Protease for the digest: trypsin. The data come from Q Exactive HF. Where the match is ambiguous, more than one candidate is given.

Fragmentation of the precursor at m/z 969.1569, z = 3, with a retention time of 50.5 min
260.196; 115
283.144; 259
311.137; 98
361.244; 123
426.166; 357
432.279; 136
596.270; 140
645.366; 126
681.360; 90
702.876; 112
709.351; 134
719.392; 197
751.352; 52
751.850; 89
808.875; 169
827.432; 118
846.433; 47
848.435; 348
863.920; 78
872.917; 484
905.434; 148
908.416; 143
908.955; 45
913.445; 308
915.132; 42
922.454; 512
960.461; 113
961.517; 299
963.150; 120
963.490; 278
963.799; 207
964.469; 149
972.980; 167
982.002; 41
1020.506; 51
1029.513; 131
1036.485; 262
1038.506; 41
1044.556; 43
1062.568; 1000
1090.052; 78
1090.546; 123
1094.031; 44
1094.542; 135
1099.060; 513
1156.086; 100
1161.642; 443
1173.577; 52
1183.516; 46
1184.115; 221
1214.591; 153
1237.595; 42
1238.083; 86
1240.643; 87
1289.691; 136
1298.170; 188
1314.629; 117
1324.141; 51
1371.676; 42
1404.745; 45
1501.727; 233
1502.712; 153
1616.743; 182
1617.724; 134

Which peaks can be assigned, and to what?
y2 = 260.196, y3 = 361.244, y4 = 432.279, y7 = 719.392, y8 = 848.435, y9 = 961.517, y10 = 1062.568, y11 = 1161.642, y12(2+) = 645.366, y13 = 1404.745, y13(2+) = 702.876, y16(2+) = 846.433, y18(2+) = 982.002, y20(2+) = 1099.060, y22(2+) = 1184.115, y23(2+) = 1240.643, y23(3+) = 827.432, y24(2+) = 1298.170, y25(2+) = 1371.676, b2 = 311.137, b3 = 426.166, b5 = 596.270, b6 = 709.351, b10 = 1214.591, b13 = 1501.727, b13(2+) = 751.352, b14 = 1616.743, b14(2+) = 808.875, b15(2+) = 872.917, b16(2+) = 922.454, b17(2+) = 972.980, b18(2+) = 1029.513, b19(2+) = 1094.031, b22(2+) = 1237.595, y10-18 = 1044.556, y20-18(2+) = 1090.052, y20-17(2+) = 1090.546, b15-18(2+) = 863.920, b16-18(2+) = 913.445, b17-17(2+) = 964.469, b18-18(2+) = 1020.506, b24-18(2+) = 1314.629, a2 = 283.144, a6 = 681.360, precursor-18(3+) = 963.150, precursor-17(3+) = 963.490, b13(2+)+i = 751.850

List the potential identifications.
YFDLGLPHRDATDDKVTIESAEATLK
Estimated confidence: secure